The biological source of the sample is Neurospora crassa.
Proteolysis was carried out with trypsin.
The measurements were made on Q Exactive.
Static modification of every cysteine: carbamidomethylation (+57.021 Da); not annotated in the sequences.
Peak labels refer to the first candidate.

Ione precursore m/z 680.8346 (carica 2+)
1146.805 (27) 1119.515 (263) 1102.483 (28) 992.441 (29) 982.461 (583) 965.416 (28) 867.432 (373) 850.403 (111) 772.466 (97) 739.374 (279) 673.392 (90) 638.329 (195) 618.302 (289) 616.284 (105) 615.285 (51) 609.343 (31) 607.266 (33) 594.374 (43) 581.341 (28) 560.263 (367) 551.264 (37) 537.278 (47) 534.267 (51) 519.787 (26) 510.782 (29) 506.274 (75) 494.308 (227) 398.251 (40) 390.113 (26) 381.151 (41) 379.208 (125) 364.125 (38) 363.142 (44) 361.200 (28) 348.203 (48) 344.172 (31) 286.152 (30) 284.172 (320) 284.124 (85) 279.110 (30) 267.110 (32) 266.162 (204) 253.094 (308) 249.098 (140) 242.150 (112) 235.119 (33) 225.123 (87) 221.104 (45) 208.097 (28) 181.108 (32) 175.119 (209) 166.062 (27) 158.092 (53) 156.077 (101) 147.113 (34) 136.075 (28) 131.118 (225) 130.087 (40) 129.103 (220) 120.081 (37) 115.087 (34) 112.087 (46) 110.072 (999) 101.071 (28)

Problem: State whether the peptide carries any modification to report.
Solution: No, nothing to report.

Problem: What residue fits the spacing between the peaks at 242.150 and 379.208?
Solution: Difference 137.058, in line with histidine (H) (residue mass 137.059).

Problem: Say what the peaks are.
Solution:
110.072: Imm-H
982.461: y8+
867.432: y7+
560.263: y9++
253.094: internal HD
739.374: y6+
1119.515: y9+
175.119: y1+
638.329: y5+
379.208: b3+
242.150: b2+
850.403: y7-NH3+
225.123: b2-NH3+
158.092: y1-NH3+
615.285: y10-H2O++
537.278: y4+
112.087: Imm-R-NH3
381.151: internal QHD
120.081: Imm-F
286.152: y2-NH3+
1102.483: y9-NH3+
101.071: Imm-Q
361.200: b3-H2O+

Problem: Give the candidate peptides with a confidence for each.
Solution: LQHDQTTSFQR
Assignment confidence: 99%

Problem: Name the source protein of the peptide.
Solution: FAR1 domain-containing protein (NCU07855, Q7SBV3), residues 433 to 443.